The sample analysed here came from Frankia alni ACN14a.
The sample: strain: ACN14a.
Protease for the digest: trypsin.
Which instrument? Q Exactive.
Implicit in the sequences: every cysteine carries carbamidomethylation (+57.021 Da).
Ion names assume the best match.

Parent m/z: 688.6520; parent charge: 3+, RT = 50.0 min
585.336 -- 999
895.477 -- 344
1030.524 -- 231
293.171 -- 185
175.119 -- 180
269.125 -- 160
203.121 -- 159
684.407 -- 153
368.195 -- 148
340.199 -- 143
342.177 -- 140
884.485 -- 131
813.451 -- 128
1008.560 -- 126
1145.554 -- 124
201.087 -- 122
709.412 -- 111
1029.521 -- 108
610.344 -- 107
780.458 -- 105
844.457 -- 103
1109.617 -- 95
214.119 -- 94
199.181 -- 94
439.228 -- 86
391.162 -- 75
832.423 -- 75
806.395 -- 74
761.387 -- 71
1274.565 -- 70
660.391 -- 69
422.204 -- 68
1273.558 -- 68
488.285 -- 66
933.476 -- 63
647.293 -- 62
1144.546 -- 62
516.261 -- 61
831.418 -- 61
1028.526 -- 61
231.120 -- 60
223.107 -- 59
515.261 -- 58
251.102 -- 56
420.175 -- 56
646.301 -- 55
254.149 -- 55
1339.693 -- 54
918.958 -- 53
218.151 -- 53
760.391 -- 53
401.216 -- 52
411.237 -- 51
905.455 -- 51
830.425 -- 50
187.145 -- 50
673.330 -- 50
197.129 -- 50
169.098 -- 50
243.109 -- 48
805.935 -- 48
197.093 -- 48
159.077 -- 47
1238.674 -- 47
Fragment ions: {"218.151": "y2", "488.285": "y5", "585.336": "y6", "293.171": "y6²⁺", "684.407": "y7", "813.451": "y8", "884.485": "y9", "159.077": "b2", "1030.524": "y10-NH3", "391.162": "b4-H2O", "254.149": "int. VPG", "269.125": "int. PGN", "342.177": "int. GNVA", "368.195": "int. VPGN"}
Ranked matches:
* ASYSMQFDSYAEVPGNVAK: 0.90
Mods: none | Calculated mass: 2062.9306 Da | Cleavages seen: 7 of 18 | Protein: Elongation factor G (fusA, Q0RRS4) | Neutral mass: 2062.934 Da
Likely also present: MVDPTALMNPER (2+), giving y1 175.119, y3 401.216, y4 515.261, y5 646.301, y7 830.425, y9 1028.526